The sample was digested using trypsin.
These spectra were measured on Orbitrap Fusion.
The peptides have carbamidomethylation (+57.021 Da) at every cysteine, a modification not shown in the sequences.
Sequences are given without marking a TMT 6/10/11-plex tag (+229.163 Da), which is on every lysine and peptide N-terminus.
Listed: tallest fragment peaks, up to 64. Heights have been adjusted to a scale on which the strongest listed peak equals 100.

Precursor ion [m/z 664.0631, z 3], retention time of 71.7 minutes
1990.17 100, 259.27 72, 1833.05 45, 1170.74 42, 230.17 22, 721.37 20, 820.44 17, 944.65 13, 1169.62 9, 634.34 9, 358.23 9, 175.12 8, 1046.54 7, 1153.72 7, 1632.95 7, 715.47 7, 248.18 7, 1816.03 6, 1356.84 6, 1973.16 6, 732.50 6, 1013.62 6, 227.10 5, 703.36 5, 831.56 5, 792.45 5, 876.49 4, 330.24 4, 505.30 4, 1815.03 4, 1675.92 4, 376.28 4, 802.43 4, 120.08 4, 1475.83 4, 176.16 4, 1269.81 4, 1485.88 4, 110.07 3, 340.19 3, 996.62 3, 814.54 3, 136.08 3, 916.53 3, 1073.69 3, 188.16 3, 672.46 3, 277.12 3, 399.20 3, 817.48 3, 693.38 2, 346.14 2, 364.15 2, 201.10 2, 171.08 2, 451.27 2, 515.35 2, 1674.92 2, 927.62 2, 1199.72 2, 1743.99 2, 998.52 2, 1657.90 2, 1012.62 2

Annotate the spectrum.
175.12: y_1 +R | 732.50: y_4 +SLK | 831.56: y_5 +V | 944.65: y_6 +L | 1073.69: y_7 +E | 1170.74: y_8 +P | 1269.81: y_9 +V | 1356.84: y_10 +S | 1485.88: y_11 +E | 1632.95: y_12 +F | 358.23: b_1 +Q | 505.30: b_2 +F | 634.34: b_3 +E | 721.37: b_4 +S | 820.44: b_5 +V | 1046.54: b_7 +PE | 515.35: y_2-NH3 | 715.47: y_4-NH3 | 814.54: y_5-NH3 | 927.62: y_6-NH3 | 1153.72: y_8-NH3 | 703.36: b_4-H2O | 802.43: b_5-H2O | 330.24: a_1 | 693.38: a_4 | 792.45: a_5 | 1990.17: p | 340.19: internal PEL | 346.14: internal FES-H2O | 364.15: internal FES | 120.08: imm F | 230.17: whole tag

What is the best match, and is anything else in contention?
  QFESVPELVSLKR: firm

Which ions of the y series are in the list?
y1, y4, y5, y6, y7, y8, y9, y10, y11 and y12.